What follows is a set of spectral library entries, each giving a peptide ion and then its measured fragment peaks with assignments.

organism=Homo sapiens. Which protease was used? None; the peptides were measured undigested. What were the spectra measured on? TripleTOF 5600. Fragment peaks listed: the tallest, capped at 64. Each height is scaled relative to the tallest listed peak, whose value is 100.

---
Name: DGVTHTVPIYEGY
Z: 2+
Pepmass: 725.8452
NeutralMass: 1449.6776
mz_array: [239.101, 239.106, 239.116, 265.120, 271.134, 271.140, 271.164, 293.110, 293.120, 350.130, 363.164, 363.166, 510.224, 593.246, 593.266, 595.329, 611.273, 611.290, 664.336, 666.327, 682.355, 692.318, 692.325, 692.340, 692.348, 692.355, 692.362, 699.242, 710.324, 710.335, 710.342, 710.354, 710.372, 710.380, 741.324, 741.332, 741.339, 741.382, 747.405, 747.422, 917.465, 920.445, 920.457, 920.469, 920.476, 920.484, 920.491, 920.506, 920.519, 920.529, 955.472, 983.438, 1005.495, 1064.486, 1083.532, 1083.543, 1083.560, 1083.574, 1185.506, 1212.546, 1212.567, 1212.592, 1212.601, 1449.880]
intensity_array: [43, 34, 17, 15, 26, 31, 17, 20, 20, 36, 42, 22, 25, 19, 44, 19, 49, 29, 25, 19, 27, 30, 50, 79, 35, 25, 20, 15, 25, 25, 55, 100, 35, 25, 15, 25, 46, 15, 15, 15, 16, 16, 32, 48, 27, 32, 32, 32, 42, 16, 16, 25, 16, 17, 28, 22, 22, 16, 33, 28, 23, 23, 29, 32]
ion: ["y2", null, null, null, null, null, null, null, null, "y3-H2O", null, null, "b5", null, "b6-H2O", null, "b6", null, null, null, null, null, null, "b7-H2O", null, null, null, null, null, null, "b7", null, null, null, null, null, "y6", null, null, null, null, null, null, null, null, "b9", null, null, null, null, null, null, null, null, null, "b10", null, null, null, null, null, "b11", null, null]
P(correct): 0.99

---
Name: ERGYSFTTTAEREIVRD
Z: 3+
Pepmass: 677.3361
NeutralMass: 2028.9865
mz_array: [136.075, 231.120, 257.196, 269.122, 273.111, 380.187, 413.219, 451.247, 478.239, 502.304, 506.238, 527.267, 535.255, 559.248, 593.276, 595.310, 631.344, 633.004, 634.323, 638.995, 656.330, 668.350, 675.194, 675.545, 700.345, 740.348, 770.412, 784.438, 785.389, 798.373, 815.411, 821.409, 823.392, 872.937, 879.454, 899.467, 914.435, 924.409, 929.487, 953.432, 970.504, 972.414, 1014.481, 1071.547, 1136.587, 1243.571, 1268.323, 1273.665, 1290.644, 1456.745, 1461.614, 1513.688, 1524.780, 1528.742, 1613.707, 1619.762, 1707.785, 1740.884, 1768.012, 1812.887, 1842.963, 1984.962, 2011.986, 2166.925]
intensity_array: [15, 26, 33, 42, 21, 19, 23, 16, 15, 15, 20, 16, 16, 23, 50, 22, 29, 29, 63, 46, 30, 17, 26, 17, 21, 57, 26, 18, 22, 18, 18, 18, 40, 54, 40, 27, 18, 18, 21, 16, 28, 23, 33, 34, 20, 30, 25, 20, 25, 19, 16, 27, 32, 22, 22, 31, 37, 38, 17, 16, 18, 36, 100, 19]
ion: ["imm. Y", null, null, "b2-NH3", null, null, null, null, null, "y4", "b4", null, null, null, "b5", "y10²⁺", "y5", null, null, null, null, null, null, null, "b12²⁺", "b6", "y6-NH3", null, null, null, null, "b14²⁺", "b7-H2O", "y15²⁺", null, "y7-NH3", null, "b8-H2O", null, null, "y8-NH3", null, null, "y9-NH3", null, "b11", null, "y11-NH3", "y11", null, null, null, "y13", "b13", null, null, null, "b15", null, null, null, null, null, null]
P(correct): 0.99